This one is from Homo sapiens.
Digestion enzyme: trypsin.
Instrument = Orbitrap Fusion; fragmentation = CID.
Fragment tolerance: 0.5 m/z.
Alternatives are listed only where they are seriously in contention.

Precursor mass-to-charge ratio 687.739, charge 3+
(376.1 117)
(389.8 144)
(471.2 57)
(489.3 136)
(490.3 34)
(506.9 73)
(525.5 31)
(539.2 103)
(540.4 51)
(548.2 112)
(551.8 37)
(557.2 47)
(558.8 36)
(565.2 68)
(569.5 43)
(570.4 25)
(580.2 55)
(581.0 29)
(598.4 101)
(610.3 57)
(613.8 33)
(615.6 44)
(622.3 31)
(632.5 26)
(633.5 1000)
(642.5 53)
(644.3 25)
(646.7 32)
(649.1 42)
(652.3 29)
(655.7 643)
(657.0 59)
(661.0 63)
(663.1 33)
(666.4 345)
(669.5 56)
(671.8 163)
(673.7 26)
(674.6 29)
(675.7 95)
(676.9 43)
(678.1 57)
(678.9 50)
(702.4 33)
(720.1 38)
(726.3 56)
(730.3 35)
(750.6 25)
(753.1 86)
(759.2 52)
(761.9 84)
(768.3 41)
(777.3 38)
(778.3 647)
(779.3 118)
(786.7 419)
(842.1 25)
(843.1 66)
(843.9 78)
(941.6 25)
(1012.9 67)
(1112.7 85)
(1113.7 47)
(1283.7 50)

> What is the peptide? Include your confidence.
[TMT6plex]-EGVVVEVATK[Acetyl]PAAYK[TMT6plex]
How sure: 99%

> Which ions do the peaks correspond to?
376.1: y1, 539.2: y2, 778.3: y5, 389.8: y5++, 941.6: b7, 471.2: b7++, 506.9: b8++, 1283.7: b10, 642.5: b10++, 761.9: b13++, 548.2: b9-H2O++, 633.5: b10-H2O++, 753.1: b13-H2O++, 666.4: y10-NH3++ or y10-H2O++, 779.3: y5 M+1

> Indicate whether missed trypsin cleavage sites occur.
None.

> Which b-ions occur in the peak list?
b7, b8, b10 and b13.

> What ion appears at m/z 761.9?
m/z 761.9: b13++, the first 13 residues (EGVVVEVATKPAA), charge 2+.